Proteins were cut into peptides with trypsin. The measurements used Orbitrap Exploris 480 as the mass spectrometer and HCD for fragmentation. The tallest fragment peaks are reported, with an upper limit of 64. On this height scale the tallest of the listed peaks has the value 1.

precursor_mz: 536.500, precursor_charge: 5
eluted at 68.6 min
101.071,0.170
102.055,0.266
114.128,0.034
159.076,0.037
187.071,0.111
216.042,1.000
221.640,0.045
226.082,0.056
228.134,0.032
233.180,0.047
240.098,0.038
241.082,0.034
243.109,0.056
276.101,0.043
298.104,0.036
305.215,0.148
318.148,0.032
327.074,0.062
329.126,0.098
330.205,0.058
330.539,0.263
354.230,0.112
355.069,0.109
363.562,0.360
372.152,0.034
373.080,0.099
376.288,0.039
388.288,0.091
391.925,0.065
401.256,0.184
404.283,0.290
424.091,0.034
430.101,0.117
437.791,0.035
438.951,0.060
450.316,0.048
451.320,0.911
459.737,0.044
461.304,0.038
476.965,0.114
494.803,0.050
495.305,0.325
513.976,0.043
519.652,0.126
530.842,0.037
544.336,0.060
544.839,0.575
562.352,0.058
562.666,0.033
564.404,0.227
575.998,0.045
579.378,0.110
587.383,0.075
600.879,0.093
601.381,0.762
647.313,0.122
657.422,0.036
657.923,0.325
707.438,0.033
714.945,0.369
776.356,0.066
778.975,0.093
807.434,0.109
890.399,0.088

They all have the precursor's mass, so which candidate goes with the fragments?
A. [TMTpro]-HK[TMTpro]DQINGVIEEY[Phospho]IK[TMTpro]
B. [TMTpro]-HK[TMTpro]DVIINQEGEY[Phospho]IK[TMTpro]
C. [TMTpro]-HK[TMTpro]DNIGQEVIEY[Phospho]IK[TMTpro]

Answer: B, [TMTpro]-HK[TMTpro]DVIINQEGEY[Phospho]IK[TMTpro]. b and y ions that find a matching peak: 7 for A, 18 for B and 7 for C.

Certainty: confident, 99%
Explained peaks: 451.320 = y1 +K[TMTpro]; 564.404 = y2 +I; 807.434 = y3 +Y[Phospho]; 221.640 = b1²⁺ +[TMTpro]-H; 437.791 = b2²⁺ +K[TMTpro]; 495.305 = b3²⁺ +D; 330.539 = b3³⁺; 544.839 = b4²⁺ +V; 363.562 = b4³⁺; 601.381 = b5²⁺ +I; 401.256 = b5³⁺; 657.923 = b6²⁺ +I; 438.951 = b6³⁺; 714.945 = b7²⁺ +N; 476.965 = b7³⁺; 778.975 = b8²⁺ +Q; 519.652 = b8³⁺; 562.666 = b9³⁺ +E; 459.737 = y4-H2O²⁺; 159.076 = EG-CO internal; 187.071 = EG internal; 228.134 = IN internal; 243.109 = NQ internal; 355.069 = EY[Phospho]-H2O internal; 372.152 = NQE internal; 373.080 = EY[Phospho] internal; 430.101 = GEY[Phospho] internal; 101.071 = Q immonium; 102.055 = E immonium; 216.042 = Y(ph) immonium; 305.215 = whole tag